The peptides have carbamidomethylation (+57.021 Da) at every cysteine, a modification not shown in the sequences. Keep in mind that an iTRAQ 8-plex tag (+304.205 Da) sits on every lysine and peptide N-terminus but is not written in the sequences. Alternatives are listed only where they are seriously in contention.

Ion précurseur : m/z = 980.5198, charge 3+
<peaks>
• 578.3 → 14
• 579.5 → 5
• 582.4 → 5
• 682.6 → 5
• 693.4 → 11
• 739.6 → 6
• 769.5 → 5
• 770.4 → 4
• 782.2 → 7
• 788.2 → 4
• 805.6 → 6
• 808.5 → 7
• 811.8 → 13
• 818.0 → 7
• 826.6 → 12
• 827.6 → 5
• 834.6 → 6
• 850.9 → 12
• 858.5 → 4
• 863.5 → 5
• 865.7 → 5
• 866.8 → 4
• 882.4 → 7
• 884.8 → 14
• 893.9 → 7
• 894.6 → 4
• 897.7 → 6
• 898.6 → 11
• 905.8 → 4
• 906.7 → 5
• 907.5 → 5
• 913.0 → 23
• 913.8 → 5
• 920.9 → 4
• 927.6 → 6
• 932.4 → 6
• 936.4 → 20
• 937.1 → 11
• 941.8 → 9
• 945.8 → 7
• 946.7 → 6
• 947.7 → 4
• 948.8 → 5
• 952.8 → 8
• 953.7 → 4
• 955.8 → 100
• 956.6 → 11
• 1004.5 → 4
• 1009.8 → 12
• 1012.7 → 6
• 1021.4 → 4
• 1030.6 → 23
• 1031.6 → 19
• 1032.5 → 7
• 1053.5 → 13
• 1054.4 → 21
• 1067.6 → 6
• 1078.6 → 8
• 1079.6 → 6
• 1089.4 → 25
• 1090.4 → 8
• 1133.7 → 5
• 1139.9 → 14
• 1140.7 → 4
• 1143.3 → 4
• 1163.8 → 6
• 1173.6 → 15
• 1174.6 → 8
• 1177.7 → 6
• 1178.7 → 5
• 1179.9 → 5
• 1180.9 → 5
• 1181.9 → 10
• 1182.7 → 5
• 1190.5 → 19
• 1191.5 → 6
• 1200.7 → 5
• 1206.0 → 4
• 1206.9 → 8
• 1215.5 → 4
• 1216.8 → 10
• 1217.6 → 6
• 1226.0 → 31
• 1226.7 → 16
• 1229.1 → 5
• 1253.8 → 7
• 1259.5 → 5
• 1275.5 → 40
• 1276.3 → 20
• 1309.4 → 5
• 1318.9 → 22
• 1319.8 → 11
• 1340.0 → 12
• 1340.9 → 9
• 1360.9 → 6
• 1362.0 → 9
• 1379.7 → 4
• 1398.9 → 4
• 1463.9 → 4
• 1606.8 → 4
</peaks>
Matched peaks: 834.6: y9+ | 1030.6: y11+ | 682.6: b3+ | 769.5: b4+ | 898.6: b5+ | 1215.5: b8+ | 955.8: b11++ | 1053.5: b13++ | 1089.4: b14++ | 1139.9: b15++ | 1190.5: b16++ | 1226.0: b17++ | 1275.5: b18++ | 1340.0: b19++ | 1216.8: b17-H2O++ | 1031.6: y11+ isotope
Peptide: TYLSEGPYYVKPVATTAVEGAD
How sure: 99%
Other contenders: none found
Mods: only the fixed ones
Theoretical neutral mass: 2938.5425 Da
Matched intensity: 35%
Backbone bonds with an ion: 12 of 21
Precursor neutral mass: 2938.538 Da

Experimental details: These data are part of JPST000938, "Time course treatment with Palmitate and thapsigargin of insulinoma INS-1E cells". Species of origin: Rattus rattus. Conditions of this sample: material: INS-1E insulinoma cells; strain: INS-1E. Proteins were proteolysed with trypsin. The measurements used LTQ Orbitrap Velos as the mass spectrometer and CID for fragmentation. Low-resolution MS/MS; allow 0.5 m/z on fragment masses.